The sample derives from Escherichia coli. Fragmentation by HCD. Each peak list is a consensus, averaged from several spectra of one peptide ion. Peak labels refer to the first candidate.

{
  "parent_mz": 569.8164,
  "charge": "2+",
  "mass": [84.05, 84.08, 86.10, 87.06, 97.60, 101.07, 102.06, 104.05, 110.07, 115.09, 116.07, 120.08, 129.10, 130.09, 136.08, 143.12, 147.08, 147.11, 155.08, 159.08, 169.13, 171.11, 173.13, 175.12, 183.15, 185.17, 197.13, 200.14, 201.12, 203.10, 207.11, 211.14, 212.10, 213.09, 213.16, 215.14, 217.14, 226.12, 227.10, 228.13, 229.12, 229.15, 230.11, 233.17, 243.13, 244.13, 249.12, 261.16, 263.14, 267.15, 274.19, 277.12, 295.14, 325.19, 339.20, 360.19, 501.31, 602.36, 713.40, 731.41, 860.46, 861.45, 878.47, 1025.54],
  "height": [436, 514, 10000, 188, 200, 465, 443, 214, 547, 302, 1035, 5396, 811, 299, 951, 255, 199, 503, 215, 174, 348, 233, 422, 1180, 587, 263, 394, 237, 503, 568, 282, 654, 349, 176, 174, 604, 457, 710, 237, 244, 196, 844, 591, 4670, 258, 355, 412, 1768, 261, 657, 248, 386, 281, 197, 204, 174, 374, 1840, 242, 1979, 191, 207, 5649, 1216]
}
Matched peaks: 175.12 = y1 +R, 274.19 = y2 +V, 501.31 = y4 +NL, 602.36 = y5 +T, 731.41 = y6 +E, 878.47 = y7 +F, 1025.54 = y8 +F, 261.16 = b2 +IF, 713.40 = y6-H2O, 860.46 = y7-H2O, 861.45 = y7-NH3, 233.17 = a2, 185.17 = int. LV-CO, 200.14 = int. NL-CO, 213.16 = int. LV, 228.13 = int. NL, 249.12 = int. FE-CO, 267.15 = int. FF-CO, 277.12 = int. FE, 295.14 = int. FF, 84.05 = imm(E-H2O), 86.10 = imm(L/I), 87.06 = imm(N), 102.06 = imm(E), 120.08 = imm(F)
Top candidate: IFFETNLVR
Conf.: secure, 99%
Elemental formula: C54H83N13O14 | Monoisotopic mass: 1137.6182 Da | Intensity explained: 70% | Backbone bonds with an ion: 7 of 8 | Order taken from the database: N6-L7